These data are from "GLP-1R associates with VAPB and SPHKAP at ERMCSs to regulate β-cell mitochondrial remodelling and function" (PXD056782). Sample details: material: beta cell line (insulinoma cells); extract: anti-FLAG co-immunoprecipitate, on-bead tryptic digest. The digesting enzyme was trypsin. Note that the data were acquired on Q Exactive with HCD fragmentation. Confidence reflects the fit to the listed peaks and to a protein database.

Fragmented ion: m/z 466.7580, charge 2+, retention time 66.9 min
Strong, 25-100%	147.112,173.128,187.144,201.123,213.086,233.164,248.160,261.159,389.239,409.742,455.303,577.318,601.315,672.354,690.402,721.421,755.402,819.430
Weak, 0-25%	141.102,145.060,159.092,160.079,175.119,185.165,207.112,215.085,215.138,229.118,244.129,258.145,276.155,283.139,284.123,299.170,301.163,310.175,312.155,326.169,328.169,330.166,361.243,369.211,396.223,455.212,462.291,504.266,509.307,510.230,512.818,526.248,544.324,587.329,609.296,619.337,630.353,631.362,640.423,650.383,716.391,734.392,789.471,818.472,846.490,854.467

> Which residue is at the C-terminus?
The residue is lysine (K).

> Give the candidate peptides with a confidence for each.
1. LFAPDLEK (confidence 99%)

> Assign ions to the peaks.
147.112 [y1+], 276.155 [y2+], 389.239 [y3+], 504.266 [y4+], 601.315 [y5+], 301.163 [y5++], 672.354 [y6+], 819.430 [y7+], 261.159 [b2+], 258.145 [y2-H2O+], 328.169 [y6-NH3++], 233.164 [a2+], 284.123 [APD internal], 326.169 [PDL internal], 455.212 [PDLE internal]

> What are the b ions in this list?
b2.

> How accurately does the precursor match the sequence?
The error is 0.0 ppm relative to the theoretical m/z of 466.7580.

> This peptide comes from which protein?
Vacuolar protein sorting 13 homolog B (Vps13b, A0A8I5Y7Q0), residues 1345 to 1352; it is shared, with other genes numbering 1.

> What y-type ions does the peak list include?
y1, y2, y3, y4, y5, y6 and y7.